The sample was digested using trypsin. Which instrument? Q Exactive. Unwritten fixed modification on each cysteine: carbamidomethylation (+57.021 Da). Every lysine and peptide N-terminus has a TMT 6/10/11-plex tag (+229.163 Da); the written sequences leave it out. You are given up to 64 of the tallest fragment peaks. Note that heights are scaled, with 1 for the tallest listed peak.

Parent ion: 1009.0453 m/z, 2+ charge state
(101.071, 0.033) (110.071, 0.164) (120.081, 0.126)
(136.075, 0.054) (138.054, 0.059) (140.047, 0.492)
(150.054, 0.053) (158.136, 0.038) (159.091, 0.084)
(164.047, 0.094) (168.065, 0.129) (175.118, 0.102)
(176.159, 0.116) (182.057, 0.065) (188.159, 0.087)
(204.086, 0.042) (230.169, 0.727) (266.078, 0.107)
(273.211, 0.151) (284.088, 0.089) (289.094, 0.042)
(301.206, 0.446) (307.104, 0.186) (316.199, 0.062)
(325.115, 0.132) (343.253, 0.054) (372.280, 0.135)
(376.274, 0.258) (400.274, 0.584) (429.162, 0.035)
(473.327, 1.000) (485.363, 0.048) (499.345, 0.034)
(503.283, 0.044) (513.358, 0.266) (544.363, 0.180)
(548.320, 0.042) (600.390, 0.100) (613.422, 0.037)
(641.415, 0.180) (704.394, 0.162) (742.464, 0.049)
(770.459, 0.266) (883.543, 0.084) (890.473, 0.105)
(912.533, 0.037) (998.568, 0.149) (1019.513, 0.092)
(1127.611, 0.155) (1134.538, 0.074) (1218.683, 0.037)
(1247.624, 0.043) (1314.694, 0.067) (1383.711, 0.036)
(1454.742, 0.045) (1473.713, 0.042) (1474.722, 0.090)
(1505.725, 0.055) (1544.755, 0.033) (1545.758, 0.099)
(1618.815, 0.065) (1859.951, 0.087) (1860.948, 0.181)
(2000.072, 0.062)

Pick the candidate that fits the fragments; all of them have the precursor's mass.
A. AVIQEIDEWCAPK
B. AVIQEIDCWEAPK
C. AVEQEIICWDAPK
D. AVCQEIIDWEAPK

Chosen: A (AVIQEIDEWCAPK). Matching the b and y ions to the spectrum gives 18 for A, 15 for B, 7 for C and 7 for D.

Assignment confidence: firm, 99%
Ions assigned:
  473.327 y2+
  230.169 intact tag
  400.274 b2+
  301.206 b1+
  513.358 b3+
  770.459 b5+
  376.274 y1+
  641.415 b4+
  544.363 y3+
  704.394 y4+
  1127.611 b8+
  273.211 a1+
  998.568 b7+
  372.280 a2+
  890.473 y5+
  1019.513 y6+
  883.543 b6+
  159.091 W immonium
  1134.538 y7+
  742.464 a5+
  485.363 a3+
  1247.624 y8+
  1473.713 b10+
  613.422 a4+
  1544.755 b11+
  101.071 Q immonium